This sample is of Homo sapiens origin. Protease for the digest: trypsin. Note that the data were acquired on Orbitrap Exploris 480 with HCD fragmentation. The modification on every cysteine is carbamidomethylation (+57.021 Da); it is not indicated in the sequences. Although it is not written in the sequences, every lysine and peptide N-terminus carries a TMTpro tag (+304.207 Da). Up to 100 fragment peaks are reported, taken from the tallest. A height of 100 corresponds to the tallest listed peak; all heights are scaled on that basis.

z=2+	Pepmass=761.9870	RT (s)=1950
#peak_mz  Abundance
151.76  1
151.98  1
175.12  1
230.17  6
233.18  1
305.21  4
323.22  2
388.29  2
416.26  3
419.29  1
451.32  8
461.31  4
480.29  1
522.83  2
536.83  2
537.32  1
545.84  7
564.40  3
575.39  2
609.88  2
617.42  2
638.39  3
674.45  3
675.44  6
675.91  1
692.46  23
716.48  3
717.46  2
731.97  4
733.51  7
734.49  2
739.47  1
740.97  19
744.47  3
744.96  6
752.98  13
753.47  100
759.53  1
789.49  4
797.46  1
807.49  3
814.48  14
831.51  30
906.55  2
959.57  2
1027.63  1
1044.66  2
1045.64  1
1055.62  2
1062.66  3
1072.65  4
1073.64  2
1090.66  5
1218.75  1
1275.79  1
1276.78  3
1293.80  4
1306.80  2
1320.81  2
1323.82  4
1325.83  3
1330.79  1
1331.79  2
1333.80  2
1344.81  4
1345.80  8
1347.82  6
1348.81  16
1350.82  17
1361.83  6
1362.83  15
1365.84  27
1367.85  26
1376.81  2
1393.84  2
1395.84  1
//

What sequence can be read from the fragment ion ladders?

The neutral mass of the precursor (m/z 761.9870, 2+) is 1521.959 Da.

Starting from water plus a proton (19.018), the y series reads from the C-terminus:
y1 451.32: +432.30 = K(+304.21)
y2 564.40: +113.08 = L/I
y3 692.46: +128.06 = Q
y4 807.49: +115.03 = D
y5 906.55: +99.06 = V
y6 1062.66: +156.11 = R
From the last y ion up to MH+: 460.31 = R with the terminal +304.21

b-ion series, N-terminus onward, starting at 1.007 (a proton):
b1 461.31: +460.30 = R with the terminal +304.21
b2 617.42: +156.11 = R
b3 716.48: +99.06 = V
b4 831.51: +115.03 = D
b5 959.57: +128.06 = Q
b6 1072.65: +113.08 = L/I
How far from the last b ion to MH+ minus water? 432.31 = K(+304.21)

The matching peptide is RRVDQLK; 1521.960 Da is its calculated mass. Caveat: nothing in these steps tells L from I.

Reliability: very high, 99%
Ions assigned: y1 = 451.32, y2 = 564.40, y3 = 692.46, y4 = 807.49, y5 = 906.55, y6 = 1062.66, b1 = 461.31, b2 = 617.42, b3 = 716.48, b4 = 831.51, b4^2 = 416.26, b5 = 959.57, b5^2 = 480.29, b6 = 1072.65, b6^2 = 536.83, y3-H2O = 674.45, y3-NH3 = 675.44, y6-H2O^2 = 522.83, b4-NH3 = 814.48, b6-NH3 = 1055.62, a6 = 1044.66, prec-H2O^2 = 752.98, prec-NH3^2 = 753.47, intact tag = 305.21